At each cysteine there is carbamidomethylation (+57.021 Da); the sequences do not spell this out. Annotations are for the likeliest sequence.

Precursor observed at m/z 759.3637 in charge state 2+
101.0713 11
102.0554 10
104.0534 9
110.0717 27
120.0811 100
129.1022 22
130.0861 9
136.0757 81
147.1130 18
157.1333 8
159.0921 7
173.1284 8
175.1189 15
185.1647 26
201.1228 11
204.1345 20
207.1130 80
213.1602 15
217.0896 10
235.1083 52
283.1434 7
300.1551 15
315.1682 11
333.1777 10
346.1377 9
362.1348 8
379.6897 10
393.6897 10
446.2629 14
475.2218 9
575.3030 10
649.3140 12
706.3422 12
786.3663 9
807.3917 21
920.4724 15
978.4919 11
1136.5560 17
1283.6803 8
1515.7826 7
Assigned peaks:
m/z 102.0554: Imm-E
m/z 104.0534: Imm-M
m/z 120.0811: Imm-F
m/z 129.1022: y_1-18
m/z 130.0861: y_1-17
m/z 136.0757: Imm-Y
m/z 147.1130: y_1
m/z 204.1345: y_2
m/z 207.1130: a_2
m/z 235.1083: b_2
m/z 300.1551: int. LEG
m/z 315.1682: y_3-18
m/z 333.1777: y_3
m/z 446.2629: y_4
m/z 475.2218: int. ELTM
m/z 575.3030: y_5
m/z 706.3422: y_6
m/z 807.3917: y_7
m/z 920.4724: y_8
m/z 1136.5560: y_10
Assignment: AYFSELTMELEGK (99%)
PTMs: none
Monoisotopic mass: 1516.7119 Da
Share of listed intensity explained: 70%
Cleavages seen: 10 of 12
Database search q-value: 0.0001
Organism: Rattus norvegicus
Neutral mass: 1516.713 Da

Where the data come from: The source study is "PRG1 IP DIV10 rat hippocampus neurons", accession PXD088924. organism=Rattus norvegicus. The sample: material: primary hippocampal neurons, immunoprecipitate; time: 10 days in vitro. Protease: trypsin. What were the spectra measured on? Q Exactive HF-X. These are deconvoluted peaks, so an ion of higher charge, the precursor included, can appear at its 1+ m/z.